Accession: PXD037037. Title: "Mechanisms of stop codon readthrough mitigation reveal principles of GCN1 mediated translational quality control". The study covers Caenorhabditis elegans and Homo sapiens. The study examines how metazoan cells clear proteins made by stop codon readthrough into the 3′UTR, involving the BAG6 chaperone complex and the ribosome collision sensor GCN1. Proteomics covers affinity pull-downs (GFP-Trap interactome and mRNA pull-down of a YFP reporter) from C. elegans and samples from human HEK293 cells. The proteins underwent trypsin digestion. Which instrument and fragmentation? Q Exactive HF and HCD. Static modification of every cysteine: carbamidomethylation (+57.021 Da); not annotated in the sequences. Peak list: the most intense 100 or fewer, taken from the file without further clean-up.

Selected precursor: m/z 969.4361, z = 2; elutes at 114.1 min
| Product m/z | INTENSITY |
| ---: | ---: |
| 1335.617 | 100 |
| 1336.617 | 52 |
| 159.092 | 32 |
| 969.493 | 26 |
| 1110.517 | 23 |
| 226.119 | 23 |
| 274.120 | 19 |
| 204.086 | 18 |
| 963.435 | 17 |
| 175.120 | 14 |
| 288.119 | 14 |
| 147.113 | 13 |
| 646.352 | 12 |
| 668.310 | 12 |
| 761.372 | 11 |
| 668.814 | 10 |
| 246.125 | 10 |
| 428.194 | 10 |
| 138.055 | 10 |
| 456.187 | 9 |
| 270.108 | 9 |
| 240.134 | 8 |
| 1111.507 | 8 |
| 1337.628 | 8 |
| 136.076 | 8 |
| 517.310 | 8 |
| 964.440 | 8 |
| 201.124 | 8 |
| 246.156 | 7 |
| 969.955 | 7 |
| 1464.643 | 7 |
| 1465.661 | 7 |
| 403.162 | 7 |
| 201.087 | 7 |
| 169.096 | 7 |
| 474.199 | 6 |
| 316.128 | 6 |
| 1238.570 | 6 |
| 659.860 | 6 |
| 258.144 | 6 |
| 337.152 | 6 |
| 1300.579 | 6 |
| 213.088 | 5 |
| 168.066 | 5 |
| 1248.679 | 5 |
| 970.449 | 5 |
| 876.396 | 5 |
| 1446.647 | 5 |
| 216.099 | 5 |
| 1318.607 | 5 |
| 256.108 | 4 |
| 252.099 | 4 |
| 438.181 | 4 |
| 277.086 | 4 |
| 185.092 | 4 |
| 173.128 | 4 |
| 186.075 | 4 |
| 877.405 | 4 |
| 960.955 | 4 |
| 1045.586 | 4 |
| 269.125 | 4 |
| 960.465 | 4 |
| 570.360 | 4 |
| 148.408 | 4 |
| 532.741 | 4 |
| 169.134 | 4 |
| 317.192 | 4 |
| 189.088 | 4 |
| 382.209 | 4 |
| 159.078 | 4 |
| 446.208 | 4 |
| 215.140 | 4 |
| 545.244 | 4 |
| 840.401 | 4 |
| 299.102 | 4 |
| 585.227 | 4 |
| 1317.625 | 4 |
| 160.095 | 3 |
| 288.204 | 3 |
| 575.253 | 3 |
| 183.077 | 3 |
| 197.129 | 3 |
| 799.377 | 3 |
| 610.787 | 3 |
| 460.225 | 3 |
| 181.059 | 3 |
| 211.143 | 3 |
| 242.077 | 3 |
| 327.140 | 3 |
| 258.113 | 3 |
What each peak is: 175.120: y1+, 246.156: y2+, 317.192: y3+, 517.310: y5+, 646.352: y6+, 761.372: y7+, 876.396: y8+, 963.435: y9+, 1110.517: y10+, 1238.570: y11+, 1335.617: y12+, 668.310: y12++, 1464.643: y13+, 201.087: b2+, 288.119: b3+, 474.199: b4+, 610.787: y11-H2O++, 1317.625: y12-H2O+, 1318.607: y12-NH3+, 1446.647: y13-H2O+, 183.077: b2-H2O+, 270.108: b3-H2O+, 456.187: b4-H2O+, 585.227: b5-H2O+, 159.078: int(AS), 173.128: int(SL-CO), 201.124: int(SL), 226.119: int(PQ), 246.125: int(SW-CO), 256.108: int(SW-H2O), 274.120: int(SW), 316.128: int(WE), 403.162: int(SWE), 159.092: imm W, 160.095: imm W isotope, 668.814: y12++ isotope, 877.405: y8+ isotope, 964.440: y9+ isotope, 1336.617: y12+ isotope, 1337.628: y12+ 2nd isotope
ID: EASWEPQFSDDESLAAR (prob. 99%)
Chemical formula: C83H120N22O32
Monoisotopic mass: 1936.8439 Da
Matched intensity: 64%
Bonds covered: 14 of 16
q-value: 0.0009
From protein: Eukaryotic translation initiation factor 2A (eif-2A, Q19052)
Protein positions: 133-149
Taxon: Caenorhabditis elegans
Residues whose order the peaks leave open: E1-A2, S13-L14